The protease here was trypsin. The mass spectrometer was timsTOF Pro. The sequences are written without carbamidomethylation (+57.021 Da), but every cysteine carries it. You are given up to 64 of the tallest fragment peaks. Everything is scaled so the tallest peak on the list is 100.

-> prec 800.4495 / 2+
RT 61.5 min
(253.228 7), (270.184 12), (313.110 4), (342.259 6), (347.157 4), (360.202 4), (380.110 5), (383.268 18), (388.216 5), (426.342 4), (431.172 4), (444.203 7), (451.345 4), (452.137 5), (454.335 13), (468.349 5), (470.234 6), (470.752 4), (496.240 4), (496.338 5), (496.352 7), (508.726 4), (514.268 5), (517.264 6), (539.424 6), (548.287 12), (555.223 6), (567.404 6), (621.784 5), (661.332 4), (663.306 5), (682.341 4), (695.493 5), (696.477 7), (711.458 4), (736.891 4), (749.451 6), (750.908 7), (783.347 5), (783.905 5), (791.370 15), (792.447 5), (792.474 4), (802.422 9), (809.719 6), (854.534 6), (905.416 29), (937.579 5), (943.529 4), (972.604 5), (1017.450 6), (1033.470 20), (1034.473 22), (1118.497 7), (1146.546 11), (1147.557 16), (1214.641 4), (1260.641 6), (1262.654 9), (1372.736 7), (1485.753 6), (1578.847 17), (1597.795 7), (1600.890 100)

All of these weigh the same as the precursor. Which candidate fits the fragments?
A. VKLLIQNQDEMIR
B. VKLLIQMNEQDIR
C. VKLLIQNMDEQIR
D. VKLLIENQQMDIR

Answer: A
The counts of b and y ions that match are 11 for A, 7 for B, 8 for C and 6 for D.

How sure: 0.99
Explained peaks:
426.34,a4
444.20,y7-H2O++
454.34,b4
468.35,internal-KLLI
508.73,y8-NH3++
548.29,y4
663.31,y5
695.49,b6
750.91,y12++
791.37,y6
905.42,y7
937.58,b8
1033.47,y8
1034.47,y8 iso1
1146.55,y9
1372.74,y11